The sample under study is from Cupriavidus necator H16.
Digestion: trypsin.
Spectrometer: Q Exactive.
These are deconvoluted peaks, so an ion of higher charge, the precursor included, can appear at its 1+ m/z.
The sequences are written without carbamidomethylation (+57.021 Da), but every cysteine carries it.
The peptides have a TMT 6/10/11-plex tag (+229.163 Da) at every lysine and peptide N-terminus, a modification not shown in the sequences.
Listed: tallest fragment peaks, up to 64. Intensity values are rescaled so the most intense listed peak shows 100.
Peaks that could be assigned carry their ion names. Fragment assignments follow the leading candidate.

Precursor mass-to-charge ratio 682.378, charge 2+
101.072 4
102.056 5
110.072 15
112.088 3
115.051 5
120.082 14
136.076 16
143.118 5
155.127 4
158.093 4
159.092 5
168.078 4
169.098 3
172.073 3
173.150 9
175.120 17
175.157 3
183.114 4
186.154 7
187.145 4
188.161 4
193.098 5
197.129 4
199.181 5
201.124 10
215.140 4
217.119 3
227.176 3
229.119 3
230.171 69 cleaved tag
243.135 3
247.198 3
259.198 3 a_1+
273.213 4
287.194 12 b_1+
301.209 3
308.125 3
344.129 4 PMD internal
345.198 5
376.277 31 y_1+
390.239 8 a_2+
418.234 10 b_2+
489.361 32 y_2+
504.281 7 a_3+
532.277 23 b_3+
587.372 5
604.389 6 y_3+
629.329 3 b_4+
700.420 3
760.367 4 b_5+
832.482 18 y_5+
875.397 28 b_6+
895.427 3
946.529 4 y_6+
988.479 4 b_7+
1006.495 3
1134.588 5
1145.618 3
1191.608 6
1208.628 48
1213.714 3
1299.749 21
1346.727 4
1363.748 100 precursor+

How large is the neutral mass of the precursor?
1362.741 Da, the result of (m/z minus 1.00728) times 2.

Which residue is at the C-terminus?
Lysine [K].

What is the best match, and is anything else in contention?
GMNPMDLK [firm]

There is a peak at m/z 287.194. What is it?
The peak at m/z 287.194 is b_1+: the first residue (G), charge 1+.

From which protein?
Chaperonin GroEL (groEL, Q0KDR7), residues 110 to 117.

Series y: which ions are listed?
y1, y2, y3, y5 and y6.